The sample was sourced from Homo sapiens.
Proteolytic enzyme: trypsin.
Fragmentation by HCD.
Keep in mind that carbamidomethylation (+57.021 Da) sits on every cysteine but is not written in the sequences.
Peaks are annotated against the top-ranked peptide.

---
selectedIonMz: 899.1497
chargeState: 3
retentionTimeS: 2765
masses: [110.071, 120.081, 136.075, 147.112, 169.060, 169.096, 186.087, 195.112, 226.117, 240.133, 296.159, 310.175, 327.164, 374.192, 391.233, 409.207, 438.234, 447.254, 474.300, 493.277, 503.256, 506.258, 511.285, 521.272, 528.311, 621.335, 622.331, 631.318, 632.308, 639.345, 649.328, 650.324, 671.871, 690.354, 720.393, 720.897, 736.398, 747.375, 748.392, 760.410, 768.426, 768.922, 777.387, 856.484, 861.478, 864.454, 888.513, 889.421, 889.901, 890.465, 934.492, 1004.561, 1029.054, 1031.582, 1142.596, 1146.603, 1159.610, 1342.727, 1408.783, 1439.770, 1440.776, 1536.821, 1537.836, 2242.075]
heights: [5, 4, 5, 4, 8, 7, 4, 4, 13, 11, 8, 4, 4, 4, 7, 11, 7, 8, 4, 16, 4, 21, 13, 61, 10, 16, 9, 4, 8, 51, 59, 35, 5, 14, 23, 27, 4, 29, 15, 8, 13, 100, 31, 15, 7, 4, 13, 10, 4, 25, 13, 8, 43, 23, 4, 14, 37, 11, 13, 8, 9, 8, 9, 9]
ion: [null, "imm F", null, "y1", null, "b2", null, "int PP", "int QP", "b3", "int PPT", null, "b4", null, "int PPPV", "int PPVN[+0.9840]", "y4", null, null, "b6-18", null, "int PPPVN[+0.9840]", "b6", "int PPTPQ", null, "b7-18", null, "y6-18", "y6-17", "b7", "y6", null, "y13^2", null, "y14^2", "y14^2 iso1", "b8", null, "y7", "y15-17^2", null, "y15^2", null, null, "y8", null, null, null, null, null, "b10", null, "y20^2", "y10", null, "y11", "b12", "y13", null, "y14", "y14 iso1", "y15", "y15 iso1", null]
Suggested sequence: PAASLAQPPTPQPPPVN[+0.9840]GILVPNGFSK, probability 99%
Mods: deamidation on N17
Chemical formula: C124H195N31O36
Share of listed intensity explained: 70%
Cleavages seen: 17 of 26
Protein: Interferon regulatory factor 2-binding protein 2 (IRF2BP2, Q7Z5L9)
Location: 138-164
Observed mass: 2694.427 Da
Order not shown by the fragments: P1-A2, L5-A6, P9-T10, P11-Q12, P15-V16, G18-I19, P22-N23, G24-S26